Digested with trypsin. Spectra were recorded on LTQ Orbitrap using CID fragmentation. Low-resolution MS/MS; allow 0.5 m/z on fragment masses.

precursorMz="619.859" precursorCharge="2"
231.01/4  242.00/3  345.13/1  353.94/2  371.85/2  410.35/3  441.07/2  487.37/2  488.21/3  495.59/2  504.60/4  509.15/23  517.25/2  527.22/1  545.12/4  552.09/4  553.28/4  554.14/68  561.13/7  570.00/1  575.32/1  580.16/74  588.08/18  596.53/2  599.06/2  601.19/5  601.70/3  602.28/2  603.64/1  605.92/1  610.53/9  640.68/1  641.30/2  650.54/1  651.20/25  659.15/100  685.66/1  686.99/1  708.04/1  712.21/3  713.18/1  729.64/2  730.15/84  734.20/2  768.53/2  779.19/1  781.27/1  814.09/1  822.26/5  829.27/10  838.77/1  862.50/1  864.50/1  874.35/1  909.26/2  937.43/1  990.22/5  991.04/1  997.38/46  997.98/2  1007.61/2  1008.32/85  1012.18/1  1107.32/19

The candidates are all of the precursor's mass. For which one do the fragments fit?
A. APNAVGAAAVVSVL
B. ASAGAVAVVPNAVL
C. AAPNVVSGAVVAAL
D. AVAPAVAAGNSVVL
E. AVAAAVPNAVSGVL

Chosen: D (AVAPAVAAGNSVVL). Matches (b and y ions) = 6 for A, 4 for B, 4 for C, 16 for D and 9 for E.

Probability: 99%
What each peak is:
  231.01 y2
  588.08 y6
  659.15 y7
  730.15 y8
  829.27 y9
  997.38 y11
  242.00 b3
  509.15 b6
  580.16 b7
  651.20 b8
  822.26 b10
  909.26 b11
  1008.32 b12
  1107.32 b13
  712.21 y8-H2O
  990.22 b12-H2O
  552.09 a7
  610.53 p-H2O++
  991.04 b12-H2O M+1